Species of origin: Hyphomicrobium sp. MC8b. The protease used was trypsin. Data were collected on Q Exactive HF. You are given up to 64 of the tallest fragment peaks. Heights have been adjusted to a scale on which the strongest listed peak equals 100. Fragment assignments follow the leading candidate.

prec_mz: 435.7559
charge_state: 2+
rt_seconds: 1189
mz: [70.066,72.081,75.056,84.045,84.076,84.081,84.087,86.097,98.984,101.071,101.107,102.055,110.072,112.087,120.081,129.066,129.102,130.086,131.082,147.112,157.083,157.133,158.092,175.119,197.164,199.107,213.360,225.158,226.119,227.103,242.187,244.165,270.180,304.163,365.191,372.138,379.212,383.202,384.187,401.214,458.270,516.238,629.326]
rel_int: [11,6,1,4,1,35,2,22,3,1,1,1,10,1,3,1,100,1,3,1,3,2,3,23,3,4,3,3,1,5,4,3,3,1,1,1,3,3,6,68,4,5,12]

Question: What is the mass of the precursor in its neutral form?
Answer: The neutral mass is 869.497 Da, from (m/z − 1.00728) × 2.

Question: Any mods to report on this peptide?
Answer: No modification to report.

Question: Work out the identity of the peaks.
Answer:
401.214: y3
84.081: Imm-K-NH3
175.119: y1
86.097: Imm-L/I
629.326: y5
70.066: Imm-P
384.187: y3-NH3
227.103: PE internal
516.238: y4
199.107: PE-CO internal
242.187: b2
84.045: Imm-E-H2O
158.092: y1-NH3
383.202: y3-H2O
379.212: y6++
225.158: b2-NH3
102.055: Imm-E
101.107: Imm-K
304.163: y2
112.087: Imm-R-NH3

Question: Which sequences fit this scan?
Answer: LKLDPER
P(correct): 99%

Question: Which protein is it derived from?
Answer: Two component transcriptional regulator, winged helix family (SAMN04488557_0409, A0A1I7MV67, Hyphomicrobium facile), residues 143 to 149 (shared; other genes: 1).

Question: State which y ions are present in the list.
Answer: y1, y2, y3, y4, y5 and y6.

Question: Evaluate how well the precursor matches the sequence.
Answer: The expected m/z is 435.7558, making the error +0.2 ppm.

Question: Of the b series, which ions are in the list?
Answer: b2.